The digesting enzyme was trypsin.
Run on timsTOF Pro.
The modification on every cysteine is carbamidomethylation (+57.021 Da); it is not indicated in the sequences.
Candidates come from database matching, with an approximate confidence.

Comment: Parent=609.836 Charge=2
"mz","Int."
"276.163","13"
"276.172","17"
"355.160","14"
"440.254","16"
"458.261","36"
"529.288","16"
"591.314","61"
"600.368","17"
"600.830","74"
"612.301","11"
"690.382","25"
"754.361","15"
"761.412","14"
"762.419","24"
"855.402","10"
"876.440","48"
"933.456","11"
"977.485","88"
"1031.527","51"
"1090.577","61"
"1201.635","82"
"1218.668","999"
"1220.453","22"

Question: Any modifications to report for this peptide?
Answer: Modifications to report: none.

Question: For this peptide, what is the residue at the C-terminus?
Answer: R (arginine).

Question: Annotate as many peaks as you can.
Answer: 276.16 (y2 +TR) | 591.31 (y5 +SVE) | 690.38 (y6 +V) | 761.41 (y7 +A) | 876.44 (y8 +D) | 977.49 (y9 +T) | 1090.58 (y10 +L) | 458.26 (b4) | 529.29 (b5 +A) | 440.25 (b4-H2O) | 600.83 (parent-H2O++) | 1218.67 (parent)

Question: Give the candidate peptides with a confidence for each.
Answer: KLTDAVSVETR, 0.99

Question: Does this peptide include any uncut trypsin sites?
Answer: 1 left uncut: after K1.

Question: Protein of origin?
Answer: Vitamin B12 receptor (CCNA_01826, A0A0H3C7I0), residues 240 to 250.

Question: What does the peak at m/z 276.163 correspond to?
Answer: Assignment for m/z 276.163: y2, i.e. the last 2 residues (TR), charge 1+.

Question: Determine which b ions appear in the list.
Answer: b4 and b5.